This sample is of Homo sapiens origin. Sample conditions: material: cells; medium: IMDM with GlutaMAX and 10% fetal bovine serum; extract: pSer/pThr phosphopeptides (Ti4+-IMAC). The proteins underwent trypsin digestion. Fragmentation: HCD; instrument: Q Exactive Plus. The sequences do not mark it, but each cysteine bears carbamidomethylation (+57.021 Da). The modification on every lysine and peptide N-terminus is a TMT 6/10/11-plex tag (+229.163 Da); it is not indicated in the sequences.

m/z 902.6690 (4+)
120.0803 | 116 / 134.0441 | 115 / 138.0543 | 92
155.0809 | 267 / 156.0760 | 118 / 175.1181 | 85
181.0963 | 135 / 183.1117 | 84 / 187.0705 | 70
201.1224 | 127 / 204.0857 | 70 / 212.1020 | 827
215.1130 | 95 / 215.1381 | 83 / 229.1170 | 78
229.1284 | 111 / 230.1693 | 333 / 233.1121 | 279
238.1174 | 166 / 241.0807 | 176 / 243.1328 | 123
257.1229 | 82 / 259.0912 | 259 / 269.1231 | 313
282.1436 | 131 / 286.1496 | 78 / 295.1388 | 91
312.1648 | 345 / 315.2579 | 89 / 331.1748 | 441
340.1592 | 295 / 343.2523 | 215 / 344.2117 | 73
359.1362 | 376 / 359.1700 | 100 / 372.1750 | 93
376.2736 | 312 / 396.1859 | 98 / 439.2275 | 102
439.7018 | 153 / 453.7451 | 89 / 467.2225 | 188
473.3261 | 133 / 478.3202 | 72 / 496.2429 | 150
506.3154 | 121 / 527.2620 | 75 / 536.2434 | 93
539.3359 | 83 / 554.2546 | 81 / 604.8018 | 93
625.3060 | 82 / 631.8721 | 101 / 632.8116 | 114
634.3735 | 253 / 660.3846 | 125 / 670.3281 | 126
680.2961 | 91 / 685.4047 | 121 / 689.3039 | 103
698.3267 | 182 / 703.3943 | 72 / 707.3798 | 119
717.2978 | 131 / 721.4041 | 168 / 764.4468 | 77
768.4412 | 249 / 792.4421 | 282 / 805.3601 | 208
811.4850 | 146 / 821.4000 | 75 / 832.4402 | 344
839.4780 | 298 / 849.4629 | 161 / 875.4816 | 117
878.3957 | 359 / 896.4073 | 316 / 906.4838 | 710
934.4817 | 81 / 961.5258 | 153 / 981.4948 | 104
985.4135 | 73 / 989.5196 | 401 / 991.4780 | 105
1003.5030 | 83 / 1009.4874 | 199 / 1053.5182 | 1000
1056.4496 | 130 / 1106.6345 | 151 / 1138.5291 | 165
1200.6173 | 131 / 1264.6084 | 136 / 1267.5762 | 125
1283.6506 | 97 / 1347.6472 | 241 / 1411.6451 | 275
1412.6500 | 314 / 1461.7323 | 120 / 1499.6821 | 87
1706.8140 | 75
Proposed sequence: LYQSAGGM[Oxidation]PGGM[Oxidation]PGGFPGGGAPPSGGASSGPTIEEVD (very likely, 90%)
PTMs: oxidation on M8 and oxidation on M12 | Theoretical neutral mass: 3606.6446 Da | Precursor error: +0.6 ppm | Share of listed intensity explained: 47% | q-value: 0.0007 | Source protein: Heat shock cognate 71 kDa protein (HSPA8, P11142) | Protein positions: 610-646 | Organism: Homo sapiens | Neutral mass: 3606.647 Da
Fragment ions: immonium F 120.0803, y1 134.0441, internal-PGG 212.1020, intact tag 230.1693, y2 233.1121, internal-PGGG 269.1231, internal-PPS 282.1436, a1 315.2579, internal-PGGGA 340.1592, b1 343.2523, internal-GGM[Oxidation]P 359.1362, internal-PGGF 359.1700, internal-IEE 372.1750, internal-PPSGG 396.1859, internal-PPSGGA 467.2225, a2 478.3202, b2 506.3154, b3 634.3735, b4-H2O 703.3943, b4 721.4041, a5 764.4468, b5 792.4421, b6-NH3 832.4402, b6 849.4629, b7 906.4838, b8-CH4SO 989.5196, b8 1053.5182, b11-CH4SO 1200.6173, b11 1264.6084, b12-CH4SO 1347.6472, b12 1411.6451, b12 iso1 1412.6500, y16 1499.6821